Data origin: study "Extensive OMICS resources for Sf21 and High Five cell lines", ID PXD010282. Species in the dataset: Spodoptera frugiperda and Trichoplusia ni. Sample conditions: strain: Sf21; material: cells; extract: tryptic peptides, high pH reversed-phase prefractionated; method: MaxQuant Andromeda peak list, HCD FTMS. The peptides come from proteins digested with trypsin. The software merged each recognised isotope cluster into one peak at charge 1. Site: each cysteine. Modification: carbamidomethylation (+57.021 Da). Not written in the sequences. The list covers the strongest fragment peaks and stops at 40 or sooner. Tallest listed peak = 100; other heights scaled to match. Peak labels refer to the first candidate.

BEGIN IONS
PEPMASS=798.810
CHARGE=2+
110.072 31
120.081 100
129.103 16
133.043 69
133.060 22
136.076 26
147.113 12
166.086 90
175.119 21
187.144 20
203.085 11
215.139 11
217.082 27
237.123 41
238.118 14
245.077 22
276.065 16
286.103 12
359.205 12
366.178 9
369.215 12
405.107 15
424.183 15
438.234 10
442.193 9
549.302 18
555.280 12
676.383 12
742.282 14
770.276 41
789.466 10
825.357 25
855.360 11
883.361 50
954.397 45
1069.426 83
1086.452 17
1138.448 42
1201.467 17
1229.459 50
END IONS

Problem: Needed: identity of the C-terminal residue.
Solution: Phenylalanine, written F.

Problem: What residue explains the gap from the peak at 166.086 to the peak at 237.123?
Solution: The spacing comes out at 71.037. That corresponds to alanine (A), residue mass 71.037.

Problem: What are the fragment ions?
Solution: y1 +F 166.086 | y2 +A 237.123 | b2 +DE 245.077 | b3 +C 405.107 | b6 +LDH 770.276 | b7 +L 883.361 | b8 +A 954.397 | b9 +D 1069.426 | b10 +C 1229.459 | a2 217.082 | a6 742.282 | a10 1201.467 | int(MA) 203.085 | int(DC) 276.065 | int(LDH) 366.178 | Imm-H 110.072 | Imm-F 120.081 | Imm-C(cam) 133.043

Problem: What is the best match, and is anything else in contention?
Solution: DECLDHLADCMAF, probability 0.99